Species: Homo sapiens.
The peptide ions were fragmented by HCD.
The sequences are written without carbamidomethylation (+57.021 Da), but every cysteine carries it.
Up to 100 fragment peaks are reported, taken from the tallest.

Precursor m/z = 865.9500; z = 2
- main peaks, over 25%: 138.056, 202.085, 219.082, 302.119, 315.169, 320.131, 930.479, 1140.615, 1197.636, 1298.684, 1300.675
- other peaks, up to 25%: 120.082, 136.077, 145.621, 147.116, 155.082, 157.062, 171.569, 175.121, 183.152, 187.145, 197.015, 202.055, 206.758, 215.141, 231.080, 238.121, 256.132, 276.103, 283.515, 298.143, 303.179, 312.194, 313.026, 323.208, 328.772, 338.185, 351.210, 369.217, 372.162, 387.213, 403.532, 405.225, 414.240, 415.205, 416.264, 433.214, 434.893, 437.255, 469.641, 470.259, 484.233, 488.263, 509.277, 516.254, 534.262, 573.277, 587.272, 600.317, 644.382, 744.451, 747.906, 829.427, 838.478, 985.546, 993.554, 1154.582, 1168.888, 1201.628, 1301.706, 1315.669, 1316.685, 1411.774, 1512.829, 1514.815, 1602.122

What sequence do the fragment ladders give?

Precursor neutral mass is 1729.885 Da (m/z 865.9500, charge state 2+).

y ions read from the C-terminal end; the starting point is water plus a proton (19.018):
y1 175.121: +156.103 = R
y2 338.185: +163.064 = Y
y3 437.255: +99.070 = V
y4 600.317: +163.062 = Y
y6 829.427: +229.110 = a mass that would fit Q + T
y7 930.479: +101.052 = T
y9 1140.615: +210.136 = a mass that would fit L/I + P
y10 1197.636: +57.021 = G
y11 1298.684: +101.048 = T
y12 1411.774: +113.090 = L/I
y13 1512.829: +101.055 = T
Final y -> MH+: 218.06 = a mass that would fit A + M(+15.99), or M + S

b-ion series, N-terminus onward, starting at 1.007 (a proton):
b2 219.082: +218.075 = a mass that would fit A + M(+15.99), or M + S
b3 320.131: +101.049 = T
b4 433.214: +113.083 = L/I
b5 534.262: +101.048 = T

Combined: <gap 218.075>TLTG<gap 210.136>T<gap 229.110>YVYR. These steps give only the mass of each gap. L stands for leucine or isoleucine, which have the same mass.

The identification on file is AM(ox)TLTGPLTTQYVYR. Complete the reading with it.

218.075 Da is AM(ox), whose residues add up to 218.073.
210.136 Da is PL, whose residues add up to 210.137.
229.110 Da is TQ, whose residues add up to 229.106.
Total: 1729.871 Da calculated, 1729.885 Da from the precursor.

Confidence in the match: secure
Annotation:
| m/z | ion |
|---|---|
| 175.121 | y1 |
| 338.185 | y2 |
| 437.255 | y3 |
| 600.317 | y4 |
| 829.427 | y6 |
| 930.479 | y7 |
| 1140.615 | y9 |
| 1197.636 | y10 |
| 1298.684 | y11 |
| 1411.774 | y12 |
| 1512.829 | y13 |
| 219.082 | b2 |
| 320.131 | b3 |
| 433.214 | b4 |
| 534.262 | b5 |
| 747.906 | y13-H2O 2+ |
| 155.082 | b2-CH4SO |
| 256.132 | b3-CH4SO |
| 302.119 | b3-H2O |
| 369.217 | b4-CH4SO |
| 415.205 | b4-H2O |
| 516.254 | b5-H2O |
| 573.277 | b6-H2O |
| 838.478 | b9-CH4SO |
| 187.145 | int(TL-CO) |
| 215.141 | int(TL) |
| 312.194 | int(PLT) |
| 136.077 | Y immonium |